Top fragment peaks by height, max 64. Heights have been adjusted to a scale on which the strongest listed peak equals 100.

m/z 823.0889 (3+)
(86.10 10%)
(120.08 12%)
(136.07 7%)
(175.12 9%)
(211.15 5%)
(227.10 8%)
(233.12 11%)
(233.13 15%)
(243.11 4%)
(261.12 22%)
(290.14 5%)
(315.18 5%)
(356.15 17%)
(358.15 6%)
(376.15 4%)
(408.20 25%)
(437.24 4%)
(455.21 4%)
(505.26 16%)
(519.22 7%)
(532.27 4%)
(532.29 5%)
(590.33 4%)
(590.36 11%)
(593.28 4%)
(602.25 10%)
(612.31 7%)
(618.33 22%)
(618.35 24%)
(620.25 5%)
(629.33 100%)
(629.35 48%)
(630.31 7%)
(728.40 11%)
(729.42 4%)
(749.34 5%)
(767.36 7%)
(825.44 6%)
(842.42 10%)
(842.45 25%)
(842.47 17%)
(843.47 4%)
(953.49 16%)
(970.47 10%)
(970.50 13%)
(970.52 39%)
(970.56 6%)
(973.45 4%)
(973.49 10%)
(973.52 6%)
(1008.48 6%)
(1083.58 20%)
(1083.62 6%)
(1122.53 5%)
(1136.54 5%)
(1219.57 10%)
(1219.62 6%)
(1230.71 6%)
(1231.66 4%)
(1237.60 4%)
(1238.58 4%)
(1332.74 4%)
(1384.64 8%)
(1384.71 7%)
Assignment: PYFPIPEEYTFIQNVPLEDR - 90%; AMFSGRMEVLTDKEGWILIDR - 5%
PTMs: none | Monoisotopic mass: 2466.2107 Da | Explained intensity: 61% | Stretches of unproven order: P1-Y2, P6-E8, L17-E18
Ions assigned (top candidate): 86.10 (imm L/I), 120.08 (imm F), 136.07 (imm Y), 175.12 (y1+), 233.13 (a2+), 243.11 (b2-H2O+), 261.12 (b2+), 290.14 (y2+), 315.18 (y5++), 408.20 (b3+), 505.26 (b4+), 532.29 (y4+), 590.36 (a5+), 612.31 (y5-NH3+), 618.35 (b5+), 629.33 (y5+), 728.40 (y6+), 729.42 (y6+ iso1), 749.34 (b12++), 825.44 (y7-NH3+), 842.45 (y7+), 953.49 (y8-NH3+), 970.52 (y8+), 973.49 (b8+), 1083.58 (y9+), 1136.54 (b9+), 1219.57 (b10-H2O+), 1230.71 (y10+), 1231.66 (y10+ iso1), 1237.60 (b10+), 1384.64 (b11+)

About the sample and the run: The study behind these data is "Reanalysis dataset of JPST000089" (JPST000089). The sample was taken from Homo sapiens. Experimental condition: strain: TIG-120; material: dermal fibroblast cells. The digestion used trypsin. Spectra were acquired on TripleTOF 5600. Fragments were measured at unit resolution, so match them within 0.5 m/z.